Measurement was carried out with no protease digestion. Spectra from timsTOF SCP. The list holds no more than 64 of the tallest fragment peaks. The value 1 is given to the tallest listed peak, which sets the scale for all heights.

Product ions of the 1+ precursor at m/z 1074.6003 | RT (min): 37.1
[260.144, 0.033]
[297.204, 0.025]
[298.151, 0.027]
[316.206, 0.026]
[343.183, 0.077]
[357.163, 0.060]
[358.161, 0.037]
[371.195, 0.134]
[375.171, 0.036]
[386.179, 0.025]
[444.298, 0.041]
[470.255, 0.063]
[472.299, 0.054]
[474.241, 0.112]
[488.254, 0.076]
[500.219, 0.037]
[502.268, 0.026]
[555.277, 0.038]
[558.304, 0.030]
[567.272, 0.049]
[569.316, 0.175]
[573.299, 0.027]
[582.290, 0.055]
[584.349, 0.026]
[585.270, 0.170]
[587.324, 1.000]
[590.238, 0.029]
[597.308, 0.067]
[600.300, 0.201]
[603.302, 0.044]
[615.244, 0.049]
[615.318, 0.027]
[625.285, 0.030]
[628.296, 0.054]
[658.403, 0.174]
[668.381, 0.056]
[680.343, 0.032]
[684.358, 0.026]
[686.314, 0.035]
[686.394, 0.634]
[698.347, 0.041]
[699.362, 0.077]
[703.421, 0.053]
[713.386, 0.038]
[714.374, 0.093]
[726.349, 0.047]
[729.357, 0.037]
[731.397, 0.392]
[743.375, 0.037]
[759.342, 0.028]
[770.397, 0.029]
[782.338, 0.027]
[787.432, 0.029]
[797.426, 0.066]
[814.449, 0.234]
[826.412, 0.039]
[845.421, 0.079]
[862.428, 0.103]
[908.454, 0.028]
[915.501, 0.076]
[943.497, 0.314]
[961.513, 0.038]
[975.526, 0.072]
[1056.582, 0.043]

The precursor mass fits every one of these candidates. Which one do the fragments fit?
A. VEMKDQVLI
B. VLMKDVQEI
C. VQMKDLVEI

The answer is B.

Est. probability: 99%
Ion assignments: internal MK 260.144, a3 316.206, y3-H2O 371.195, internal MKD 375.171, a4 444.298, y4-H2O 470.255, b4 472.299, internal MKDV 474.241, internal LMKD 488.254, b5-H2O 569.316, b5 587.324, y5 603.302, a6 658.403, b6-H2O 668.381, b6 686.394, y6-H2O 713.386, y6-NH3 714.374, y6 731.397, b7-NH3 797.426, b7 814.449, y7-NH3 845.421, y7 862.428, a8 915.501, b8 943.497, y8 975.526, precursor-H2O 1056.582